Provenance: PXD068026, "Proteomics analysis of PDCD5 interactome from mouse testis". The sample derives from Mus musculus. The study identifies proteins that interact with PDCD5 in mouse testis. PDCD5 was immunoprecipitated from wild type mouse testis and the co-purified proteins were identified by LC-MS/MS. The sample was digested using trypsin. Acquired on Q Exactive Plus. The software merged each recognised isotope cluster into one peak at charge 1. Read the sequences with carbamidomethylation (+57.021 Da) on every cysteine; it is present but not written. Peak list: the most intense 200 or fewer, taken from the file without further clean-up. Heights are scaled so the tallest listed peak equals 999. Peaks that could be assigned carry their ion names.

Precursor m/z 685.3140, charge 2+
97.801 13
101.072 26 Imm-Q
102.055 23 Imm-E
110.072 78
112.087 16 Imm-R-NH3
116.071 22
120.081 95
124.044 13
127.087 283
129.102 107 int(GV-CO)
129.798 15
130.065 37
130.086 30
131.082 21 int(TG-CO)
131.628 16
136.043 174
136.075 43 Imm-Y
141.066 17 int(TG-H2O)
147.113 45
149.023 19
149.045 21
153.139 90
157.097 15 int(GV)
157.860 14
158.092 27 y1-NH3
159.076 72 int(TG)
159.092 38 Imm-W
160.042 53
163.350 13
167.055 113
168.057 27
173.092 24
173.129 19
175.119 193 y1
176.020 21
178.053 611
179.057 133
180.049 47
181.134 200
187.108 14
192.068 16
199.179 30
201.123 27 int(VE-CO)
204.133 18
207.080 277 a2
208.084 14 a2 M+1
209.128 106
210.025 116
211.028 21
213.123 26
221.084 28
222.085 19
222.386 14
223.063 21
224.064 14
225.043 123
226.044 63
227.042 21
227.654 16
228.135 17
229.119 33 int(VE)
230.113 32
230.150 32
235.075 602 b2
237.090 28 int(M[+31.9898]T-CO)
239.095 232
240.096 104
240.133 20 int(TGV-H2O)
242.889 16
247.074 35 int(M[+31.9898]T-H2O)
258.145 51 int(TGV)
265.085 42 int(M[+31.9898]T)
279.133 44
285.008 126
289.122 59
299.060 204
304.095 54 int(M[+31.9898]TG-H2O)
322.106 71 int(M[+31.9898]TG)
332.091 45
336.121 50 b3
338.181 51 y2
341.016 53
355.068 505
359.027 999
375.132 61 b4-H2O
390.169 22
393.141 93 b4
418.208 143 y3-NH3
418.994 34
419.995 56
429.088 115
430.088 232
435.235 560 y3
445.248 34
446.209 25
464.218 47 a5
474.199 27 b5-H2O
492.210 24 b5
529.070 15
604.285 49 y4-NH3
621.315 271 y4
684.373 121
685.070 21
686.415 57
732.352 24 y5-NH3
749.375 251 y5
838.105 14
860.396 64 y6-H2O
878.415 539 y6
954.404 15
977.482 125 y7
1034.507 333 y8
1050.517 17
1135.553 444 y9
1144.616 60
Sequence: AM[+31.9898]TGVEQWPYR, probability 0.85
Modified residues: dioxidation on M2; Monoisotopic mass: 1368.6132 Da; Precursor mass error: +0.2 ppm; Matched intensity: 45%; Taxon: Mus musculus; Order not shown by the fragments: A1-M2